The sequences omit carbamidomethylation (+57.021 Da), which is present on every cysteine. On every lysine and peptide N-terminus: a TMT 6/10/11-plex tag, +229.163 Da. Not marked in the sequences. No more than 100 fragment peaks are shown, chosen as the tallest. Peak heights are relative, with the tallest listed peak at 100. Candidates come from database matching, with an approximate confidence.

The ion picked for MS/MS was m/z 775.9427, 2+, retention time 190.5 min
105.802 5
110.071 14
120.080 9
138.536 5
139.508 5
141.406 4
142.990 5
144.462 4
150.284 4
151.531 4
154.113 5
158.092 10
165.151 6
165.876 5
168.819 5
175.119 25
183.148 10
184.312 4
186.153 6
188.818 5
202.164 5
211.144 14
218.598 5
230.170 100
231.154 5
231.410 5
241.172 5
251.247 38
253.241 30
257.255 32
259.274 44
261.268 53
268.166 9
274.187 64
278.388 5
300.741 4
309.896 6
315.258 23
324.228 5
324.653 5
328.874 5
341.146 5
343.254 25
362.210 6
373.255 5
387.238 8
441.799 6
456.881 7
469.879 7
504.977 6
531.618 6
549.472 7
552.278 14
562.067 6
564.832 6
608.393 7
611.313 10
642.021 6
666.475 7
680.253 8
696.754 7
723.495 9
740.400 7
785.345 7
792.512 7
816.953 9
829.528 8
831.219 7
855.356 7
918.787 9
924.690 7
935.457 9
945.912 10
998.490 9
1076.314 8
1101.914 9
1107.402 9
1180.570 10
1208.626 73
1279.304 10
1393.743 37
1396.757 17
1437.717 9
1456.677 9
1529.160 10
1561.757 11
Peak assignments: 175.119: y1; 274.187: y2; 552.278: y4; 998.490: y8; 1208.626: y10; 343.254: b1; 666.475: b4; 723.495: b5; 158.092: y1-NH3; 315.258: a1; 324.228: internal PIL; 120.080: immonium F; 230.170: whole tag
Peptide candidates:
1) LPILGFEYDVR (0.99)
Chemical formula: C71[13C]4H116N15[15N]O19
Monoisotopic mass: 1549.8707 Da
Matched intensity: 35%
Taxon: Mytilus galloprovincialis
Order not fixed by the main ion series: P2-I3, F6-E7, Y8-D9

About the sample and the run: Sample from Mytilus galloprovincialis. Experimental condition: run type: fraction series; material: gills; mixed conditions: control, solvent control (acetone) and TDCPP 10 µg/L at 7 and 28 days; extract: high pH reversed-phase peptide fraction; fraction: fraction 6. Digestion was done with trypsin. Mass spectrometer: LTQ Orbitrap Elite.